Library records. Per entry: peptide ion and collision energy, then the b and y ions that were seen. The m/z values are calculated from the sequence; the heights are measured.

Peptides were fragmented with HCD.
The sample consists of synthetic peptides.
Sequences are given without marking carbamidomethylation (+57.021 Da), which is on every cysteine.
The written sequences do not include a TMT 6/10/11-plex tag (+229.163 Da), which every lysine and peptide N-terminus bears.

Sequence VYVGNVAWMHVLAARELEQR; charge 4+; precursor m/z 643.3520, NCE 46
175.119 400 y1
303.178 400 y2
329.239 559 b1
432.220 40 y3
492.302 759 b2
543.307 170 y9²⁺
545.304 110 y4
591.370 370 b3
592.841 150 y10²⁺
648.392 599 b4
661.370 140 y11²⁺
674.347 50 y5
726.891 90 y12²⁺
762.435 999 b5
819.930 90 y13²⁺
855.449 50 y14²⁺
861.503 200 b6
932.540 120 b7

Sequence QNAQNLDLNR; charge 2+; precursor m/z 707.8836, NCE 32
175.119 330 y1
289.162 60 y2
358.229 270 b1
402.246 999 y3
472.272 160 b2
517.273 70 y4
543.309 160 b3
630.357 40 y5
671.367 190 b4
744.400 70 y6
785.410 170 b5
872.458 70 y7
898.494 110 b6
943.496 90 y8
1013.521 629 b7
1057.538 220 y9
1126.605 70 b8
1240.648 110 b9

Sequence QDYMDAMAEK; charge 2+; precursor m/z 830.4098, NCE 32
358.229 340 b1
376.276 999 y1
473.256 689 b2
505.318 350 y2
576.355 200 y3
636.319 270 b3
707.396 310 y4
767.360 140 b4
778.433 649 y5
882.386 859 b5
893.460 180 y6
953.424 320 b6
1024.500 130 y7
1084.464 290 b7
1155.501 130 b8
1187.564 420 y8
1302.591 310 y9

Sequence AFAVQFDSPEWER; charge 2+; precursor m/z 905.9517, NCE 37
175.119 360 y1
301.207 470 b1
304.162 50 y2
448.276 410 b2
490.241 260 y3
519.313 599 b3
618.381 380 b4
619.283 20 y4
716.336 140 y5
746.440 270 b5
803.368 999 y6
893.508 60 b6
918.395 60 y7
1008.535 290 b7
1065.464 90 y8
1095.567 90 b8
1193.522 110 y9
1292.591 100 y10
1321.663 50 b10
1363.628 100 y11
1510.696 100 y12
1636.785 30 b12

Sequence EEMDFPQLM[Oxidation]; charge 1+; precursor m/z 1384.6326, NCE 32
279.137 30 y2
359.213 50 b1
488.255 100 b2
504.249 80 y4
619.296 80 b3
651.317 10 y5
734.323 999 b4
881.391 509 b5
978.444 70 b6
1106.503 220 b7
1219.587 100 b8

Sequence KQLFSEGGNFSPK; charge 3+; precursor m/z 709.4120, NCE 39
237.168 130 y2²⁺
280.684 10 y3²⁺
294.218 110 b1²⁺
358.247 410 b2²⁺
376.276 360 y1
414.789 380 b3²⁺
473.328 999 y2
488.323 250 b4²⁺
531.839 170 b5²⁺
560.361 270 y3
587.428 80 b1
596.361 160 b6²⁺
624.871 120 b7²⁺
653.382 120 b8²⁺
707.429 70 y4
710.403 310 b9²⁺
715.487 70 b2
783.938 40 b10²⁺
821.472 30 y5
827.454 20 b11²⁺
828.571 40 b3
878.493 30 y6
935.515 60 y7
975.639 30 b4
1062.671 20 b5
1064.557 20 y8
1151.589 30 y9
1191.714 20 b6
1305.757 10 b8
1419.800 20 b9

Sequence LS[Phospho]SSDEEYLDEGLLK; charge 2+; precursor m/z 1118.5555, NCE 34
343.254 340 b1
376.276 999 y1
489.360 330 y2
510.253 50 b2
602.444 70 y3
659.465 260 y4
719.387 90 y10²⁺
788.508 370 y5
799.344 70 b5
903.535 170 y6
928.386 60 b6
1016.619 130 y7
1179.682 70 y8
1308.725 90 y9
1437.767 110 y10
1639.826 40 y12